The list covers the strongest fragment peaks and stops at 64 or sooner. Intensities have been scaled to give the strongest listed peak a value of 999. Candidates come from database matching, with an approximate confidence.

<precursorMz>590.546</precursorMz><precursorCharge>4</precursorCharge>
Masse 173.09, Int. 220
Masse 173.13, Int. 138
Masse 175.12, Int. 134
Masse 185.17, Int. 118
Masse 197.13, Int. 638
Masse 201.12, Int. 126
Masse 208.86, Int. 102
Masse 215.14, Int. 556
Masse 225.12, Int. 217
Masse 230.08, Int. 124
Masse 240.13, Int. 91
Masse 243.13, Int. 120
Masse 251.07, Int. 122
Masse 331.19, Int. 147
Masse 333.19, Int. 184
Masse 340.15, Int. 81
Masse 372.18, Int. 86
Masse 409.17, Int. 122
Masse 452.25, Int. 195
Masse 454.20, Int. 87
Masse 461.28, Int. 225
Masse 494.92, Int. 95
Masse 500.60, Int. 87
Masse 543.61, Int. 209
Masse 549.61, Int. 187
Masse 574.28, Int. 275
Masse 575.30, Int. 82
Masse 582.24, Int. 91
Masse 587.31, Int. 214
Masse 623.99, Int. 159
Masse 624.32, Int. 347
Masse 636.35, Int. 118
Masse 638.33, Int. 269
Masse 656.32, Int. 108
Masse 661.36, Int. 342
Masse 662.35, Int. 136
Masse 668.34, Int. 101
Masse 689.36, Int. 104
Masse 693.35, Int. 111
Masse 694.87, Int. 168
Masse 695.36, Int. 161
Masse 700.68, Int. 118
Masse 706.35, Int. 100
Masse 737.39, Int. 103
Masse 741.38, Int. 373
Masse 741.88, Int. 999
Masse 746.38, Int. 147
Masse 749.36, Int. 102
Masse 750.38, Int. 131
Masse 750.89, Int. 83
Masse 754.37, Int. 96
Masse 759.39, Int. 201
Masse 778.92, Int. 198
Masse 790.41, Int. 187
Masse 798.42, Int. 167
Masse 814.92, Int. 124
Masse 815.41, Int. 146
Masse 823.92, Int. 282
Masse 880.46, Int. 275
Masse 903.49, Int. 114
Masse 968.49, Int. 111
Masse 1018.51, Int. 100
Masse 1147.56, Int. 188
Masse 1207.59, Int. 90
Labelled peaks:
215.14  a(2)
661.36  y(6)
823.92  y(14)++
880.46  y(15)++
574.28  y(10)++
638.33  y(11)++
461.28  y(4)
225.12  b(2)-H2O
587.31  y(15)+++
759.39  y(13)++
452.25  y(8)++
1147.56  y(10)
790.41  y(7)
549.61  y(14)+++
333.19  y(3)
694.87  y(12)++
331.19  y(6)++
815.41  y(14)-NH3++
175.12  y(1)
814.92  y(14)-H2O++
230.08  DN internal
243.13  b(2)
903.49  y(8)
706.35  y(18)+++
1018.51  y(9)
454.20  b(4)-H2O
372.18  LEE internal
340.15  b(3)-H2O
Assignment: ELDNQLEELKEDLEAEKSAR
Probability: 0.99
Competing matches: none close
Calculated mass: 2358.1551 Da | Intensity explained: 46% | Bond coverage: 14 of 19 | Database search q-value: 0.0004 | Observed mass: 2358.155 Da | Order not shown by the fragments: E1-L2, D3-Q5, A15-E16, S18-A19

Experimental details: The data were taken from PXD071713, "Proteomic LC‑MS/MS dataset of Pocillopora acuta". Sampled organism(s): Pocillopora acuta. Recorded for this sample: material: whole larvae (pool of 10); time: planula larva. Digest: trypsin. The instrument in this experiment was Q Exactive HF; ions were fragmented by HCD.